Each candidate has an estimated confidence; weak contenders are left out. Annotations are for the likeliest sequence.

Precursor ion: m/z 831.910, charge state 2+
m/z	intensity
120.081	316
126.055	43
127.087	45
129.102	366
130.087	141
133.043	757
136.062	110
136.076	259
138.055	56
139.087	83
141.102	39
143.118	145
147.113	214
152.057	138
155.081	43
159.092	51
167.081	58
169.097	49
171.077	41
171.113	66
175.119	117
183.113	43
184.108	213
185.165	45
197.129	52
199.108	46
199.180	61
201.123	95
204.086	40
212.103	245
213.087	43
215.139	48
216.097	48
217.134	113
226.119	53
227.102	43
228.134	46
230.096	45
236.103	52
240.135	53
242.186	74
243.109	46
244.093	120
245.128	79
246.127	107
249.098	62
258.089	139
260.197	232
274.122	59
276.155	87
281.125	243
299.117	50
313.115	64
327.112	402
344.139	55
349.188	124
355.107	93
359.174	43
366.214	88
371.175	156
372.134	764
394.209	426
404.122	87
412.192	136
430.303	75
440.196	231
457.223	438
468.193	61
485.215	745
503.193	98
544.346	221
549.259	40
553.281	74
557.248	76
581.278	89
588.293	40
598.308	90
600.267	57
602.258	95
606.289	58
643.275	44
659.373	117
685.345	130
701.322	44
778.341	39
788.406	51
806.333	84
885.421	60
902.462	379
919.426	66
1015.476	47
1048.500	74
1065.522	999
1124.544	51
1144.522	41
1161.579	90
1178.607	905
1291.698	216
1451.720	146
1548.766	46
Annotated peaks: 147.113 is y1 +K, 260.197 is y2 +I, 430.303 is y4 +GI, 544.346 is y5 +N, 659.373 is y6 +D, 902.462 is y8 +NE, 1065.522 is y9 +Y, 1178.607 is y10 +I, 1291.698 is y11 +I, 1451.720 is y12 +C(+57.02), 1548.766 is y13 +P, 212.103 is b2 +(+57.02)-GP, 372.134 is b3 +C(+57.02), 485.215 is b4 +I, 598.308 is b5 +I, 129.102 is y1-H2O, 130.087 is y1-NH3, 242.186 is y2-H2O, 1048.500 is y9-NH3, 1161.579 is y10-NH3, 184.108 is a2, 344.139 is a3, 457.223 is a4, 143.118 is int GI-CO, 171.113 is int GI, 216.097 is int NE-CO, 230.096 is int PC(+57.02)-CO, 244.093 is int NE, 246.127 is int C(+57.02)I-CO, 258.089 is int PC(+57.02), 274.122 is int C(+57.02)I, 371.175 is int PC(+57.02)I, 133.043 is immonium C(cam), 136.076 is immonium Y
ID: (+57.02)-GPC(+57.02)IIYNEDNGIIK, 0.80

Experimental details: The sample was obtained from Mus musculus. Sample details: strain: NOD; material: pancreatic islets. The digestion used trypsin. Acquisition instrument: timsTOF. Multiply charged fragments may be listed at their singly charged m/z, since the data were charge-deconvoluted.